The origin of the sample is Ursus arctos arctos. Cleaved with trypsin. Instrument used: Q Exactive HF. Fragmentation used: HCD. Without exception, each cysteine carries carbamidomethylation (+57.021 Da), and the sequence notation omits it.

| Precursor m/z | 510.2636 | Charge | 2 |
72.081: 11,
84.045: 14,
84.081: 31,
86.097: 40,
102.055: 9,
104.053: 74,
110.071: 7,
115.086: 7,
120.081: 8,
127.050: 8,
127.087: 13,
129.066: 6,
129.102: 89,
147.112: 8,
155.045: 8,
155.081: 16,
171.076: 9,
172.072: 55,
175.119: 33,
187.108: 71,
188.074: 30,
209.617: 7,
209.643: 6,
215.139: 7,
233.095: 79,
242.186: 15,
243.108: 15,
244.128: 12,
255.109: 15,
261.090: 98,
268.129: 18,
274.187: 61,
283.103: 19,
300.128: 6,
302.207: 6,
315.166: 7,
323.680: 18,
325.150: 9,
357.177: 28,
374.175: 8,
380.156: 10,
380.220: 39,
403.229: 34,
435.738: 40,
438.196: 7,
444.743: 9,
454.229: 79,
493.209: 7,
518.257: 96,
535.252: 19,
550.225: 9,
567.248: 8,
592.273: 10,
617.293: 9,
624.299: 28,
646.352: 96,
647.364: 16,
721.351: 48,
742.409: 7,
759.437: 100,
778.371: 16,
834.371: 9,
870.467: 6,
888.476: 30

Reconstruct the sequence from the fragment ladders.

Given a precursor m/z of 510.2636 and a charge of 2+, the neutral mass equals 1018.513 Da.

Here is the y series, read from the C-terminus and starting from water plus a proton (19.018):
y1 175.119: +156.101 = R
y2 274.187: +99.068 = V
y3 403.229: +129.042 = E
y4 518.257: +115.028 = D
y5 646.352: +128.095 = K
y6 759.437: +113.085 = L/I
y7 888.476: +129.039 = E
Between the last y ion and the whole peptide (MH+): 131.04 = M

Beginning at a proton (1.007), read the b ions from the N-terminus:
b2 261.090: +260.083 = perhaps E + M (order unknown)
b3 374.175: +113.085 = L/I
b5 617.293: +243.118 = perhaps D + K, or G + W, or R + S (order unknown)
From the final b ion to the whole peptide (MH+ minus water): 384.22 = residues not identified by this step

It matches MELKDEVR, which is 1018.512 Da by calculation. Telling L from I takes more than these masses.

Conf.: almost certain, 99%
Fragment assignments:
mz,ion
175.119,y1
274.187,y2
403.229,y3
518.257,y4
646.352,y5
323.680,y5(2+)
759.437,y6
380.220,y6(2+)
888.476,y7
444.743,y7(2+)
261.090,b2
374.175,b3
617.293,b5
315.166,y5-17(2+)
742.409,y6-17
870.467,y7-18
435.738,y7-18(2+)
233.095,a2
242.186,int LK
244.128,int KD
72.081,Imm-V
84.045,Imm-E-18
84.081,Imm-K-17
86.097,Imm-L/I
102.055,Imm-E
104.053,Imm-M